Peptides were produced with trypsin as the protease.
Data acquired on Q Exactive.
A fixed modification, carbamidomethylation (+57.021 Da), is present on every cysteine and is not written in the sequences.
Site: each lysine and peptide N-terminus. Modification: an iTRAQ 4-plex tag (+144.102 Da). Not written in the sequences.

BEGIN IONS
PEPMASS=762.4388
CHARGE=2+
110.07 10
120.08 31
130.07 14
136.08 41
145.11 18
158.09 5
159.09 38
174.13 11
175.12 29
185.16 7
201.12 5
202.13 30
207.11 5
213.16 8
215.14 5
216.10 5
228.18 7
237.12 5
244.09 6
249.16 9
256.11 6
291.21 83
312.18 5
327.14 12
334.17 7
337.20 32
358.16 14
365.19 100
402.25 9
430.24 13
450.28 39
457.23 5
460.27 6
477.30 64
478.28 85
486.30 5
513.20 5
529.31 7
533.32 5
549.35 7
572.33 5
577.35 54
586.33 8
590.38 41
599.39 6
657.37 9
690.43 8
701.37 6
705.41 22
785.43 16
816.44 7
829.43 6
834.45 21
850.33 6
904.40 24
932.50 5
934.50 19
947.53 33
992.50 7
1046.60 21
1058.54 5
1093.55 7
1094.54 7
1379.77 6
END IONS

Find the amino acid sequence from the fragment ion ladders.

The precursor ion at m/z 762.4388 carries charge 2+, so its neutral mass is 1522.863 Da.

We read the y series from the C-terminus, starting from water plus a proton (19.018):
y1 291.21: +272.19 = K(+144.10)
y2 477.30: +186.09 = W
y3 590.38: +113.08 = L/I
y4 705.41: +115.03 = D
y5 834.45: +129.04 = E
y6 947.53: +113.08 = L/I
y7 1046.60: +99.07 = V
The gap from the last y ion to the whole peptide (MH+) is 477.27, which corresponds to a stretch that the mass alone does not identify

Start at 1.007 (a proton) and follow the b series from the N-terminus:
b1 202.13: +201.12 = G with the terminal +144.10
b2 365.19: +163.06 = Y
b3 478.28: +113.09 = L/I
b4 577.35: +99.07 = V
b5 690.43: +113.08 = L/I
b7 934.50: +244.07 = a gap that may be D + E, or M(+15.99) + P (this step gives no order)
Spacing between the final b ion and MH+ minus water: 571.36 = a stretch that the mass alone does not identify

Sequence matched: GYIVIEDLWK (theoretical mass 1522.864 Da). Note that the steps do not separate L from I.

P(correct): 99%
Peak assignments:
| m/z | ion |
|---|---|
| 136.08 | immonium Y |
| 145.11 | cleaved tag |
| 159.09 | immonium W |
| 174.13 | a1 |
| 185.16 | int. IV-CO |
| 202.13 | b1 |
| 213.16 | int. IV |
| 291.21 | y1 |
| 337.20 | a2 |
| 358.16 | int. IED |
| 365.19 | b2 |
| 450.28 | a3 |
| 457.23 | int. VIED |
| 460.27 | b3-H2O |
| 477.30 | y2 |
| 478.28 | b3 |
| 549.35 | a4 |
| 577.35 | b4 |
| 590.38 | y3 |
| 690.43 | b5 |
| 705.41 | y4 |
| 816.44 | y5-H2O |
| 834.45 | y5 |
| 934.50 | b7 |
| 947.53 | y6 |
| 1046.60 | y7 |